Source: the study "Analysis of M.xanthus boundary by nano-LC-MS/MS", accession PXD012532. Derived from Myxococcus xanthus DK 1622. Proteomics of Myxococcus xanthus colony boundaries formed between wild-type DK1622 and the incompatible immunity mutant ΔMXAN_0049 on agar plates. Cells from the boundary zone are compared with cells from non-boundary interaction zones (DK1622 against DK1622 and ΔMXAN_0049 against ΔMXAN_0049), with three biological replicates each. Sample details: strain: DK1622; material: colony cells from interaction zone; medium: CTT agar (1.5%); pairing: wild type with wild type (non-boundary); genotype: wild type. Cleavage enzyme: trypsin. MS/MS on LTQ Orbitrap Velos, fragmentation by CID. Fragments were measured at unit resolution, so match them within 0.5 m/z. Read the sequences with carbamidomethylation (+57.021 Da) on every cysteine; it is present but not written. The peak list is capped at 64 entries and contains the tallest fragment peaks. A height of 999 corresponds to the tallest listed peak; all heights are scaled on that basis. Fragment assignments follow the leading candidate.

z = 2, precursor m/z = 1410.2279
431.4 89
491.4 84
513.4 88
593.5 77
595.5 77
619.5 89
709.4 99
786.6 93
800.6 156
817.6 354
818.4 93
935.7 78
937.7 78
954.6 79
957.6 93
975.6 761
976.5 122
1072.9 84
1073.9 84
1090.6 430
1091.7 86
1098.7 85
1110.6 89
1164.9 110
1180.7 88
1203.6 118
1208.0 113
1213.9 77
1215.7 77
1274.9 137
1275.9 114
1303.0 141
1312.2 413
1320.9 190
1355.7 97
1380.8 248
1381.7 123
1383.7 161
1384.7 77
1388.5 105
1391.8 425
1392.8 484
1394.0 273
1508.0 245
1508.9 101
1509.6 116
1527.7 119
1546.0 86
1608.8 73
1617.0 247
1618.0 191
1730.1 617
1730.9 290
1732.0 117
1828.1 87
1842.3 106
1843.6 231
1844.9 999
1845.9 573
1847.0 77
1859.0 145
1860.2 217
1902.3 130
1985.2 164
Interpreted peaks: 431.4: y5+ | 491.4: b4+ | 593.5: y13-H2O++ | 619.5: y7+ | 817.6: y9+ | 818.4: y9+ isotope | 957.6: y11-H2O+ | 975.6: y11+ | 976.5: y11+ isotope | 1090.6: y12+ | 1091.7: y12+ isotope | 1098.7: b9+ | 1203.6: y13+ | 1274.9: y14+ | 1275.9: y14+ isotope | 1380.8: b12-H2O+ | 1546.0: b13+ | 1617.0: b14+ | 1618.0: b14+ isotope | 1730.1: b15+ | 1730.9: b15+ isotope | 1828.1: b16-NH3+ | 1844.9: b16+ | 1845.9: b16+ isotope | 1859.0: y19+ | 1902.3: b17+
Possible sequences:
* LTYLINQDHNVSFALN[+0.9840]GTPTSTGGLGK	98%
Modifications: deamidation on N16; Formula: C124H195N33O42; Precursor error: +9.8 ppm; Backbone bonds with an ion: 11 of 26; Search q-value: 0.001; Observed mass: 2818.441 Da